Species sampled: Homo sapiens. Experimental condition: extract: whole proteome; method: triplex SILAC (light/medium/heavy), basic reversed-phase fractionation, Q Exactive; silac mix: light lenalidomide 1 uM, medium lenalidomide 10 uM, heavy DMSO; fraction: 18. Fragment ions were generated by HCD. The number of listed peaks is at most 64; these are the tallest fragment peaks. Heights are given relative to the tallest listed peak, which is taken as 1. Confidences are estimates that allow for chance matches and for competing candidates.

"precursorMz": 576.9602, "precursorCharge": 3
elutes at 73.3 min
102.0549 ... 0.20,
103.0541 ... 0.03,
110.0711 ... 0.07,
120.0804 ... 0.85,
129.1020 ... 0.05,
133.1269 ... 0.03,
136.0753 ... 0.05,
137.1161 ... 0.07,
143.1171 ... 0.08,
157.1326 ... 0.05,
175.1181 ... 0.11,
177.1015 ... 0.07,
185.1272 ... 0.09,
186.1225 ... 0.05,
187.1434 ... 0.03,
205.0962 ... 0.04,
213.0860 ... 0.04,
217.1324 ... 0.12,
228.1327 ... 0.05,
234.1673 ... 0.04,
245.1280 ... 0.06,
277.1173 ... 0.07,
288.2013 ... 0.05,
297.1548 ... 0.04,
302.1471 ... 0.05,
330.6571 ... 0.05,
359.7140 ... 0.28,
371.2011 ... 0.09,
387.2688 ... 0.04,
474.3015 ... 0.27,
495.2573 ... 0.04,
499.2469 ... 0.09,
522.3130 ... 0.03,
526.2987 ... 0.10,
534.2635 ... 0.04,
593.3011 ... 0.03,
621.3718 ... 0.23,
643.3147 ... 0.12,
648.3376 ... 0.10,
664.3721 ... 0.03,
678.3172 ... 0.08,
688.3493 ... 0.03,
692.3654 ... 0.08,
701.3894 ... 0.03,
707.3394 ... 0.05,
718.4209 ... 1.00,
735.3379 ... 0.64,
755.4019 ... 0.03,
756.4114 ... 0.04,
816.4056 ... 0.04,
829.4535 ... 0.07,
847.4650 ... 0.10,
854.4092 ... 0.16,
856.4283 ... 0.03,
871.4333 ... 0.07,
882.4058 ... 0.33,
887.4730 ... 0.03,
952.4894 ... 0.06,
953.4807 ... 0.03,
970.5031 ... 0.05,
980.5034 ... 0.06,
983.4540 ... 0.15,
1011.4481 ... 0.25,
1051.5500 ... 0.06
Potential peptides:
- RVDYSGGFEPFSVLR, 99%
Modifications: none | Chemical formula: C79H117N21O23 | Calculated monoisotopic mass: 1727.8631 Da | Bonds covered: 11 of 14 | From protein: Double-strand break repair protein MRE11 (MRE11, P49959) | Position in protein: 366-380 | Organism: Homo sapiens | Precursor neutral mass: 1727.859 Da | Order not shown by the fragments: R1-D3, S5-G6
Peak labels: 175.1181 y1, 288.2013 y2, 387.2688 y3, 474.3015 y4, 621.3718 y5, 718.4209 y6, 359.7140 y6^2+, 847.4650 y7, 1051.5500 y9, 371.2011 b3, 534.2635 b4, 678.3172 b6, 735.3379 b7, 882.4058 b8, 1011.4481 b9, 701.3894 y6-NH3, 829.4535 y7-H2O, 120.0804 b2-NH3^2+, 177.1015 b3-H2O^2+, 302.1471 b5-H2O^2+, 330.6571 b6-H2O^2+, 707.3394 a7, 854.4092 a8, 983.4540 a9, 205.0962 int GF, 217.1324 int PF-CO, 245.1280 int PF, 277.1173 int FE, 102.0549 Imm-E, 136.0753 Imm-Y
Probably mixed in: GIDIHGVPYVINVTLPDEKQNYVHR [z=5] - 593.3011 b6, 688.3493 y5, 692.3654 b7, 816.4056 y6, 952.4894 b9